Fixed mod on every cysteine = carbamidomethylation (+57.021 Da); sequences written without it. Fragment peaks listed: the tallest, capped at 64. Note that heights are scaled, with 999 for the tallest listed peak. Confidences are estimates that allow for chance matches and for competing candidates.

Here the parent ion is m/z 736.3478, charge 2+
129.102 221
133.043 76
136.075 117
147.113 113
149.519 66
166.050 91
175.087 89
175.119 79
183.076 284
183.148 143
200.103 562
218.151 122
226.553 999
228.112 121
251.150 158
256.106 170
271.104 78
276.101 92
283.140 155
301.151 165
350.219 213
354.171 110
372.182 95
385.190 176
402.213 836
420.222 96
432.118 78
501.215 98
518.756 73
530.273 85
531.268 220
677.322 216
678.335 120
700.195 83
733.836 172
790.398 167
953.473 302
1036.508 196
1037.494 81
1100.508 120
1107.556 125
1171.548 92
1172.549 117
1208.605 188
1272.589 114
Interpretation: AQTAM[+15.9949]YIEQW[+15.9949]AK
ID confidence: 90%
Other candidates: nothing close
Elemental formula: C65H98N16O21S; Precursor error: -0.2 ppm; Bonds covered: 9 of 11; Protein: ABC-type dipeptide transport system, periplasmic component (Ferpe_1462, H9UDD8); Species: Fervidobacterium pennivorans; Measured neutral mass: 1470.681 Da; Order not fixed by the main ion series: A1-Q2, E8-Q9
Fragment assignments: [(147.113, "y1"), (218.151, "y2"), (420.222, "y3"), (677.322, "y5"), (790.398, "y6"), (953.473, "y7"), (1100.508, "y8"), (1171.548, "y9"), (1272.589, "y10"), (200.103, "b2"), (301.151, "b3"), (372.182, "b4"), (129.102, "y1-H2O"), (402.213, "y3-H2O"), (530.273, "y4-H2O"), (1036.508, "y8-CH4SO"), (183.076, "b2-NH3"), (283.140, "b3-H2O"), (354.171, "b4-H2O"), (501.215, "b5-H2O"), (136.075, "imm Y"), (1172.549, "y9 M+1")]

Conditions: Organism of origin: Fervidobacterium pennivorans DSM 9078. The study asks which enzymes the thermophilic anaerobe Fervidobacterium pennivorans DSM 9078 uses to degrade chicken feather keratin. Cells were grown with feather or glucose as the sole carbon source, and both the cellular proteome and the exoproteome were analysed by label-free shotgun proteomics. Digestion enzyme: trypsin. Source instrument: Orbitrap Exploris 480.